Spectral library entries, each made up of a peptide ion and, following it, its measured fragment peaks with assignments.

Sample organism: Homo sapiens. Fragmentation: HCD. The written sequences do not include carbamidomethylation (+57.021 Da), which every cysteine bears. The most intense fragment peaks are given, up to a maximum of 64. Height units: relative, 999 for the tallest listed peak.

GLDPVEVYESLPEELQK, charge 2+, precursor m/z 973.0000
120.08 95
129.10 124 y_1-H2O
136.08 151 imm Y
143.12 95 a_2
147.11 39 y_1
169.13 220 PV-CO internal
171.11 102 b_2
175.12 104
197.13 237 PV internal
201.12 47 SL internal
227.10 51 PE internal
258.15 80 a_3
268.17 42
275.17 85 y_2
286.14 108 b_3
312.16 84 DPV internal
326.17 349 LDP internal
383.19 102 b_4
388.26 110 y_3
425.24 224 LDPV internal
441.20 112 DPVE internal
458.24 40
469.23 43 LPEE internal
482.27 120 b_5
514.25 82
517.30 46 y_4
540.27 112
588.30 100 PVEVY internal
597.29 101 PEELQ internal
611.31 164 b_6
658.39 135
692.35 47
710.38 288 b_7
717.35 52 PVEVYE internal
721.34 37
725.39 50 y_6-H2O
743.40 999 y_6
743.87 41
745.39 39
804.40 43
830.43 149 y_14^2+
856.49 176 y_7
873.44 111 b_8
915.46 47
943.52 315 y_8
944.53 170
945.51 63
964.44 40
1042.56 316
1054.54 42 y_9-H2O
1069.55 93
1072.56 333 y_9
1183.57 38
1184.60 49 b_11-H2O
1185.58 39
1235.62 788 y_10
1307.63 45
1308.66 44
1334.69 318 y_11
1335.71 256
1361.73 45
1446.73 51
1463.74 258 y_12
1660.86 81
Assignment confidence: 99%

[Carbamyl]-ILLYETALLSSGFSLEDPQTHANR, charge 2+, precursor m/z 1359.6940
129.10 68 a_1
157.10 121 b_1
228.13 39
270.18 559 b_2
289.16 41 y_2
293.11 54 YE internal
341.82 23
360.20 49 y_3
376.15 30 YET-H2O internal
383.27 557 b_3
390.24 31 LLY internal
394.16 24 YET internal
406.20 48 LYE internal
413.20 23
487.56 21
489.24 54
497.26 85 y_4
519.28 60 LLYE internal
546.33 237 b_4
550.29 21
598.30 32 y_5
602.32 56
639.36 23
649.30 23 PQTHAN internal
670.07 22
673.36 49
675.37 86 b_5
678.18 21
691.37 54
758.41 98 b_6-H2O
794.31 22
796.43 20
806.40 64 y_7-NH3
823.42 999 y_7
829.45 268 b_7-H2O
831.46 22
847.46 35 b_7
902.64 20
912.50 21
938.44 72 y_8
1067.49 32 y_9
1100.48 21
1180.58 30 y_10
1219.28 32
1267.60 92 y_11
1336.90 20
1367.65 21
1414.69 37 y_12
1471.70 79 y_13
1472.73 52
1539.56 23
1541.74 21
1558.73 92 y_14
1559.72 114 y_14 13C
1628.77 39
1645.76 237 y_15
1647.79 47
1758.84 159 y_16
1760.87 57
1775.80 21
1856.92 24
1871.96 70
1910.53 22
1942.99 54 y_18
Assignment confidence: 99%

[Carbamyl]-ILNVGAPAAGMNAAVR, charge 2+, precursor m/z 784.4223
120.08 48
129.10 185 a_1
136.08 46
147.11 26
157.10 203 b_1
158.06 24
159.09 27
169.10 40 AP internal
175.12 108 y_1
185.13 42
186.12 68 NV-CO internal
187.11 96
200.14 36 LN-CO internal
214.12 71 NV internal
215.14 24
227.18 24
228.13 143 LN internal
242.15 27 AAV internal
270.18 218 b_2
271.14 46 NVG internal
288.20 25
296.20 27
297.16 29 GAPA internal
298.21 51
327.20 37 LNV internal
339.20 27
341.22 67
342.18 39 NVGA internal
356.23 26 a_3
366.15 29
367.20 50 b_3-NH3
384.22 249 b_3
410.24 23
416.26 24 y_4
438.23 24
438.27 35
453.27 23
455.30 26 a_4
458.31 31
465.22 34
479.25 60 y_10^2+
483.29 110 b_4
486.30 26
523.29 30 b_5-NH3
530.30 24 y_5
540.32 53 b_5
613.28 29
655.31 31
718.37 89 y_7
789.40 79 y_8
860.44 69 y_9
865.45 29
923.48 28
940.47 47 y_10-NH3
942.47 30
957.49 999 y_10
1028.53 77 y_11
1057.49 24
1079.45 58
1084.56 60
1085.55 752 y_12
1184.62 110 y_13
1290.58 51
1298.67 69 y_14
Assignment confidence: 99%

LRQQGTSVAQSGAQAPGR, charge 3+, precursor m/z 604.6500
110.07 56
129.10 55
166.06 53
175.12 55 y_1
200.10 175 AQ internal
216.10 49 QS internal
232.14 36 y_2
237.13 38
250.99 49
255.64 33
284.01 45
287.13 43 QGT internal
312.17 48 y_3-NH3
329.19 430 y_3
344.15 35 AQSG internal
368.20 44
377.20 117 b_7-H2O^2+
386.21 38 b_7^2+
398.17 32
400.23 381 y_4
412.74 37
417.73 37
421.74 129
426.74 143 b_8-H2O^2+
427.23 156 b_8-NH3^2+
427.71 35 y_9-NH3^2+
435.74 136 b_8^2+
454.22 135
462.25 37 b_9-H2O^2+
462.75 46 b_9-NH3^2+
464.96 114
497.00 35
510.28 32
511.26 88 y_5-NH3
526.30 43
528.29 321 y_5
532.75 34
535.29 38 b_10^2+
565.22 31
578.81 35 b_11^2+
579.31 113
592.96 38
599.33 319 y_6
606.30 376
656.35 885 y_7
684.38 150 b_6
743.38 999 y_8
753.40 155 b_7-H2O
771.41 317 b_7
787.31 33
788.29 39
836.40 33
842.48 172 a_8
852.46 31 b_8-H2O
853.43 37 y_9-H2O
854.41 144 y_9-NH3
870.48 412 b_8
871.45 406 y_9
913.52 54 a_9
925.45 131 y_10-NH3
941.52 412 b_9
942.49 380 y_10
943.47 103
1069.57 130 b_10
Assignment confidence: 99%